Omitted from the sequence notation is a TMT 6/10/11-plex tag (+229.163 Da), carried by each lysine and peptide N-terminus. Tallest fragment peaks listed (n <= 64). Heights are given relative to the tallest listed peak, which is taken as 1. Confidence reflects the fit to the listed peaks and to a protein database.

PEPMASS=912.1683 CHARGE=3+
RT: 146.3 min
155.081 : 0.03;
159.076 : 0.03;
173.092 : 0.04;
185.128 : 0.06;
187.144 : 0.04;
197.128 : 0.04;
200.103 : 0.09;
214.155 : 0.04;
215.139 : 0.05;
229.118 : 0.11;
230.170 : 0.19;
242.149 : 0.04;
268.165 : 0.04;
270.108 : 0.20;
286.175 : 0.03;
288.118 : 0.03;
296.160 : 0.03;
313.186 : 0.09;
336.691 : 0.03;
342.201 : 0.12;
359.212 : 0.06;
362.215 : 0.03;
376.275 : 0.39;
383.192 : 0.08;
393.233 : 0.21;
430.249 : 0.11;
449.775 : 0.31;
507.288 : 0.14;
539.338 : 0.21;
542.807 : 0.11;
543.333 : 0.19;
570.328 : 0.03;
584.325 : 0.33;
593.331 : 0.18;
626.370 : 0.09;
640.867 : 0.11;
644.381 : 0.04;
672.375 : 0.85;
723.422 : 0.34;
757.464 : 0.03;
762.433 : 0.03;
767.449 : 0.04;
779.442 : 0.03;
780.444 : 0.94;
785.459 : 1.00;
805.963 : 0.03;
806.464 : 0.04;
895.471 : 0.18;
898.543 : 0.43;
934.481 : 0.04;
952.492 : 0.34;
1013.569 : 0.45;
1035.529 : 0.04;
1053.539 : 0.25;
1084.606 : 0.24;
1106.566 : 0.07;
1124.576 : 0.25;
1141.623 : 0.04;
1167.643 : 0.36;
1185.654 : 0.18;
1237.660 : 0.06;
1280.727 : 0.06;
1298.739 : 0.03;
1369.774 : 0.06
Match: EALELLDATLAQLATGDGPSYK (99%)
PTMs: only the fixed ones; Intensity explained: 83%; Protein match: Cystatin-like protein (Cys, P23779); Location: 41-62; Protein's organism: Drosophila melanogaster
Identified fragments: 376.275 y1 | 539.338 y2 | 626.370 y3 | 723.422 y4 | 362.215 y4²⁺ | 780.444 y5 | 895.471 y6 | 952.492 y7 | 1053.539 y8 | 1124.576 y9 | 1237.660 y10 | 359.212 b1 | 430.249 b2 | 543.333 b3 | 672.375 b4 | 785.459 b5 | 898.543 b6 | 1013.569 b7 | 1084.606 b8 | 1185.654 b9 | 1298.739 b10 | 1369.774 b11 | 762.433 y5-H2O | 934.481 y7-H2O | 1035.529 y8-H2O | 1106.566 y9-H2O | 767.449 b5-H2O | 1167.643 b9-H2O | 1280.727 b10-H2O | 644.381 a4 | 757.464 a5 | 155.081 internal GP | 159.076 internal TG | 173.092 internal AT | 185.128 internal AL | 187.144 internal TL-CO | 197.128 internal TL-H2O | 200.103 internal AQ | 214.155 internal QL-CO | 215.139 internal TL | 229.118 internal LD | 242.149 internal QL | 268.165 internal ATL-H2O | 270.108 internal DGP | 286.175 internal ATL | 288.118 internal DAT | 313.186 internal LAQ | 342.201 internal LLD | 230.170 whole tag

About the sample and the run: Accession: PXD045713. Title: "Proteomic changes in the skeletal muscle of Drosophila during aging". The sample was prepared from Drosophila melanogaster. Recorded for this sample: run type: fraction series; strain: w1118; material: thorax (skeletal muscle), male; mixed conditions: age 1 week and 8 weeks; fraction: 2. Digestion of the proteins employed trypsin. The peptide ions were fragmented by HCD; the mass spectrometer was Orbitrap Fusion.